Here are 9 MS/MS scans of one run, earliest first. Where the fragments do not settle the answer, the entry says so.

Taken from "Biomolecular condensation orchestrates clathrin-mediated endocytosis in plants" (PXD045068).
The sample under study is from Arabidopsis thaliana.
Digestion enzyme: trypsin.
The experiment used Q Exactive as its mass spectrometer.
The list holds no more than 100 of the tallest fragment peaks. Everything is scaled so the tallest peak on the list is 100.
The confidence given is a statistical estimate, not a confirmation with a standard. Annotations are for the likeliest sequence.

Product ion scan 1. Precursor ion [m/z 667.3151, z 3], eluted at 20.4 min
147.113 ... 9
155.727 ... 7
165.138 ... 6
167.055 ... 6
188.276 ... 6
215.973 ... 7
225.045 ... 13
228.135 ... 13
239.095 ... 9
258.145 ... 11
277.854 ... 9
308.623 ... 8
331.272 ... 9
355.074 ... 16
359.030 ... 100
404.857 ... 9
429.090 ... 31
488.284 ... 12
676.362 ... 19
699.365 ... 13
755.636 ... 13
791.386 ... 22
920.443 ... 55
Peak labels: no assignments
Possible identities: no confident match

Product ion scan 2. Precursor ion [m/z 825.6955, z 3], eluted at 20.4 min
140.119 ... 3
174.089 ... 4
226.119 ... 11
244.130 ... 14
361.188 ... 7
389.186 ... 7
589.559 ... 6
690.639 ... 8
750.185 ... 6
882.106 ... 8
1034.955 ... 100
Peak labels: y22++ (1034.955), b3+ (244.130), b3-H2O+ (226.119), b4-H2O+ (389.186)
Possible identities:
  AATYPSGGGSSTGGDDSSSQVDSEKK (confidence 60%)

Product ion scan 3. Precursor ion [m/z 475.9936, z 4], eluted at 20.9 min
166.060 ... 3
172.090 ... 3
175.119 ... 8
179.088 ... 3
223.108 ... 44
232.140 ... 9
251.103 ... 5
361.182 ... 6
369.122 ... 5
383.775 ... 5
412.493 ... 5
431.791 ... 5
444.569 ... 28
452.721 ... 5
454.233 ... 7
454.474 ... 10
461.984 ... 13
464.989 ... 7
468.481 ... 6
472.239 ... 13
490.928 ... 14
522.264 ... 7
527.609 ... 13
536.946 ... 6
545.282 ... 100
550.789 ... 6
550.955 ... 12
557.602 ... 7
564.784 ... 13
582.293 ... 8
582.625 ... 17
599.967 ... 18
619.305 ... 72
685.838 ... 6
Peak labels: no assignments
Possible identities: no confident match

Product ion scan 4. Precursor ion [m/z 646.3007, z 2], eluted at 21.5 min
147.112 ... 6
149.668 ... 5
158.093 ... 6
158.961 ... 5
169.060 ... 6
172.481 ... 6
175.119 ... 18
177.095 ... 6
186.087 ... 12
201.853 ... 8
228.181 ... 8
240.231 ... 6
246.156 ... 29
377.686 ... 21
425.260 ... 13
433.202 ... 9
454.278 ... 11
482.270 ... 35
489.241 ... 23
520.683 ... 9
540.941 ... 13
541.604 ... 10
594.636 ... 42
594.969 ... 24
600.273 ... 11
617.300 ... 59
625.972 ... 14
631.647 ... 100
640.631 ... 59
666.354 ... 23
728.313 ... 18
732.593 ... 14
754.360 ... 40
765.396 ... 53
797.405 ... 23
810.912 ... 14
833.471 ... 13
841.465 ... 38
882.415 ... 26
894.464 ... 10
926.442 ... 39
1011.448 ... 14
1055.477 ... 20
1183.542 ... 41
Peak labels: no assignments
Possible identities: unidentified

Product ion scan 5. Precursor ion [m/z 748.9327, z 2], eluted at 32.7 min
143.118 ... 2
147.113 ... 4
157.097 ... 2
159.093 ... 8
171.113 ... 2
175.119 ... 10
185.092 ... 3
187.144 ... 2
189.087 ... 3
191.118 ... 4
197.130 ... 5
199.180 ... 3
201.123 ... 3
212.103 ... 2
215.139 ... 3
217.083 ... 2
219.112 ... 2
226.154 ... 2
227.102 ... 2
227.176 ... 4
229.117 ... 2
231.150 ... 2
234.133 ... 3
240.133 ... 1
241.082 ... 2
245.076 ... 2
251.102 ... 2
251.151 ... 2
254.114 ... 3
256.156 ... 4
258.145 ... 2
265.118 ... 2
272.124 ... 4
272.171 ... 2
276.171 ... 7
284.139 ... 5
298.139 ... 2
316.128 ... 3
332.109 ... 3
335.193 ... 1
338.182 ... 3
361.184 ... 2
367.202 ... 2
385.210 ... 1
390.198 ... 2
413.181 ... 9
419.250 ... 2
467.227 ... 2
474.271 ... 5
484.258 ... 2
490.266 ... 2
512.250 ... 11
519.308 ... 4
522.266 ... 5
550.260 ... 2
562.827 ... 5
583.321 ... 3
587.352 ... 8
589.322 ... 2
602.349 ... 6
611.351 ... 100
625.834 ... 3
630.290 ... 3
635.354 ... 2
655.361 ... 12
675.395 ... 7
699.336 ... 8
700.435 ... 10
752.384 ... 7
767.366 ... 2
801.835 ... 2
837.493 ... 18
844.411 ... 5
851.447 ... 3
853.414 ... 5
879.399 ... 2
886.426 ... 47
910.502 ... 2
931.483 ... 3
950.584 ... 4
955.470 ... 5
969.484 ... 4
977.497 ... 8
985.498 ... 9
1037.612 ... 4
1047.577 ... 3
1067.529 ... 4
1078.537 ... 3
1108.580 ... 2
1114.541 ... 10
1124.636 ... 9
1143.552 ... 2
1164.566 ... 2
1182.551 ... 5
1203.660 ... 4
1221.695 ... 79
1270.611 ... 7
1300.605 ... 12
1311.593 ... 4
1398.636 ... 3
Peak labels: no assignments
Possible identities: not identified

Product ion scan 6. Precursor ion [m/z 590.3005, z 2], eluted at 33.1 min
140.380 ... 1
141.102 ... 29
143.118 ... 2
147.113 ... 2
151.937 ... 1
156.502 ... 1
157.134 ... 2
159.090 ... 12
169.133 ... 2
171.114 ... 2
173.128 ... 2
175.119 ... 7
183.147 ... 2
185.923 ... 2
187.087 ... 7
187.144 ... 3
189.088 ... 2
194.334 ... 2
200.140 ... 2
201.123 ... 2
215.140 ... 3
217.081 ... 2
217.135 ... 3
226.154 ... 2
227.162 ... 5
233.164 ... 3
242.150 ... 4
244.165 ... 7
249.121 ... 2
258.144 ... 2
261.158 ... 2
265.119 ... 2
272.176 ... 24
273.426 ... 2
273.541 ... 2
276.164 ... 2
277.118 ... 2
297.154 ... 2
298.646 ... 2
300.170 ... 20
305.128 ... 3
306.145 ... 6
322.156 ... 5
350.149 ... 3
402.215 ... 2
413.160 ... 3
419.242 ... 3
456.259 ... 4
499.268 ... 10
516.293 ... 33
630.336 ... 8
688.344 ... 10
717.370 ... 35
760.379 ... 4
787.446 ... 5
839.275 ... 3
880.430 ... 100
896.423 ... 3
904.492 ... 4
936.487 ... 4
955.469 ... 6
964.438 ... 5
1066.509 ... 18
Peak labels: no assignments
Possible identities: no peptide assigned

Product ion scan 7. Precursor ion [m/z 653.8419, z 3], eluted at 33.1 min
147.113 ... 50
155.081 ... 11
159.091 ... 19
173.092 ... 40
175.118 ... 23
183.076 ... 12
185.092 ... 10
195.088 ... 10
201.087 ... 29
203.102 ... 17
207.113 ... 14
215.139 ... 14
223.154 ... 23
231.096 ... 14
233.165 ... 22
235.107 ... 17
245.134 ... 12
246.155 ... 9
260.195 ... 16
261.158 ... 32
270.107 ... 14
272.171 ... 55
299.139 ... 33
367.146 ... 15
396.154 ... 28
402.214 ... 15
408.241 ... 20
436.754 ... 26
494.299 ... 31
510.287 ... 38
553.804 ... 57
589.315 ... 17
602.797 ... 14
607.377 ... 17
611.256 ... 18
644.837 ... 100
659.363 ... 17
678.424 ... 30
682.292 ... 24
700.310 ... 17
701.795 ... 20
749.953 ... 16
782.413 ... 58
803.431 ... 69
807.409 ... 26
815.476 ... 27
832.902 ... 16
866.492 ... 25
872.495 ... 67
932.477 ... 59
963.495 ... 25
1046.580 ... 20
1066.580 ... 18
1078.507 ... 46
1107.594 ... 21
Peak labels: no assignments
Possible identities: none found

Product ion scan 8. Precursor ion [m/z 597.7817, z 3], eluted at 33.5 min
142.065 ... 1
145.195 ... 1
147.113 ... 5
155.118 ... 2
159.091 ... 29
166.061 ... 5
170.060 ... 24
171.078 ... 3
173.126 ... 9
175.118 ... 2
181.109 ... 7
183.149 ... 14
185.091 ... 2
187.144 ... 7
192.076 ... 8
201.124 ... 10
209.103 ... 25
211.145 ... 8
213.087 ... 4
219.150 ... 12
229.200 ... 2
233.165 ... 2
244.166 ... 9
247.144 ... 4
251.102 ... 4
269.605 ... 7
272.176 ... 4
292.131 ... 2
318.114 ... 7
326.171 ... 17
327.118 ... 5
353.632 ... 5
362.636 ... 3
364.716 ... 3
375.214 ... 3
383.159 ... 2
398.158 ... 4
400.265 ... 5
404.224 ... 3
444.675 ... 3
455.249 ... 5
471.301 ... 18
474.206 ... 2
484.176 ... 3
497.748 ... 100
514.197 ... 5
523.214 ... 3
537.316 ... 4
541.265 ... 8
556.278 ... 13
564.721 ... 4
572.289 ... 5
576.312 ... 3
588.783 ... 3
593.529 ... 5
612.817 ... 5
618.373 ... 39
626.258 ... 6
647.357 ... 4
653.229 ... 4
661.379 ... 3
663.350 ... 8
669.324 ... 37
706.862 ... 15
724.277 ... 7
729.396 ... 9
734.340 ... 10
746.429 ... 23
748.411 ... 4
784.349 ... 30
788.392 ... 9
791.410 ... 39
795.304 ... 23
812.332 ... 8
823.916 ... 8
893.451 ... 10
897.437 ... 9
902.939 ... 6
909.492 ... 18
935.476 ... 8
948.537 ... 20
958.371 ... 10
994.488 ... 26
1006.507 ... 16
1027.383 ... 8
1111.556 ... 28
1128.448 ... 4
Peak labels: no assignments
Possible identities: no peptide assigned

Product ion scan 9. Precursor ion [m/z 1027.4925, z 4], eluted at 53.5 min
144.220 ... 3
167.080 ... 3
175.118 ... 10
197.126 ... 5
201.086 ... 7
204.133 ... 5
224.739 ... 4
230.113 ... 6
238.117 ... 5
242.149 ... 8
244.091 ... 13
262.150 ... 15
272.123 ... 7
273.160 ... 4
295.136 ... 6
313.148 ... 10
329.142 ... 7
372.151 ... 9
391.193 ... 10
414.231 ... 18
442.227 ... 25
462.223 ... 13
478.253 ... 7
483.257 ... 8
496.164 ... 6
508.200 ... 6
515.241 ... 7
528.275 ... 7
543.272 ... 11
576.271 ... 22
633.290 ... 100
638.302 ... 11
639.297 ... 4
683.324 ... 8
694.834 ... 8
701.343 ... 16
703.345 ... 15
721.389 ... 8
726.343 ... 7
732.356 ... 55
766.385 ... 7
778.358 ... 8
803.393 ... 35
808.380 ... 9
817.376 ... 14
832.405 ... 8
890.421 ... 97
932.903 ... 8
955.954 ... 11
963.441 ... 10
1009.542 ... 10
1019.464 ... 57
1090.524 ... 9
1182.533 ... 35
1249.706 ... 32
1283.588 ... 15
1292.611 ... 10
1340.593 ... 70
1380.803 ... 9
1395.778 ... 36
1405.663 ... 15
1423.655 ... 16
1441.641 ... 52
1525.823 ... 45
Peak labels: no assignments
Possible identities: not identified